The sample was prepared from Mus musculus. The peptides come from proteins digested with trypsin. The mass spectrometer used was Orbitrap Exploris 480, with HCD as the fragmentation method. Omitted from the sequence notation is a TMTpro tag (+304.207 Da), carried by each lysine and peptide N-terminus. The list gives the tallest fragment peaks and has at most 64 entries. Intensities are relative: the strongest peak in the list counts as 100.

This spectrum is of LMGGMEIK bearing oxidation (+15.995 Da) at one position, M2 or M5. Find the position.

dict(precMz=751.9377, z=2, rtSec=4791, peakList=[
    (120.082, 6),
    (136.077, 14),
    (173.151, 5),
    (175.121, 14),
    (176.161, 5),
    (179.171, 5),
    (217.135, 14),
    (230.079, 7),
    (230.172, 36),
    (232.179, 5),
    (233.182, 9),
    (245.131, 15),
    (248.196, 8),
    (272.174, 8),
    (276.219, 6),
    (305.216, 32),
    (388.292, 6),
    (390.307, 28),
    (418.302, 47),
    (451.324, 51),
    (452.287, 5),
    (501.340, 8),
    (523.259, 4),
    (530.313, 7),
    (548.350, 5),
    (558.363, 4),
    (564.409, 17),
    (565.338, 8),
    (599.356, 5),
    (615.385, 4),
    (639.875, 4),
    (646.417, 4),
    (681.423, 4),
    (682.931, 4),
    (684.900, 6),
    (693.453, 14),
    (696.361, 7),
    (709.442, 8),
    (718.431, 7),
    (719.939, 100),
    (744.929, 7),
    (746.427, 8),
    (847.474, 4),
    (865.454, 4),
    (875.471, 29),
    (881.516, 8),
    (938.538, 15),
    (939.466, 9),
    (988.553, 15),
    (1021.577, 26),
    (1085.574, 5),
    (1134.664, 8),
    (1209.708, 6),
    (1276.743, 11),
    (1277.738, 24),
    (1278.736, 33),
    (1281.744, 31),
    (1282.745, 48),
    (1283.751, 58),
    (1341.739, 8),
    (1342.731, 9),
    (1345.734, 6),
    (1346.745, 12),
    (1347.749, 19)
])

The site that agrees with b2 at 565.338, y5 at 881.516 and y6 at 938.538 is M2 and not M5. site: M2 | peptide: LM[Oxidation]GGMEIK.

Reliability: 99%
Fragment assignments: whole tag 305.216; a1 390.307; b1 418.302; y1 451.324; b2-CH4SO 501.340; b3-CH4SO 558.363; y2 564.409; b2 565.338; b4-CH4SO 615.385; y3 693.453; p-CH4SO++ 719.939; b5-CH4SO 746.427; b6-CH4SO 875.471; y5 881.516; y6 938.538; b6 939.466; b7-CH4SO 988.553; y7-CH4SO 1021.577; y7 1085.574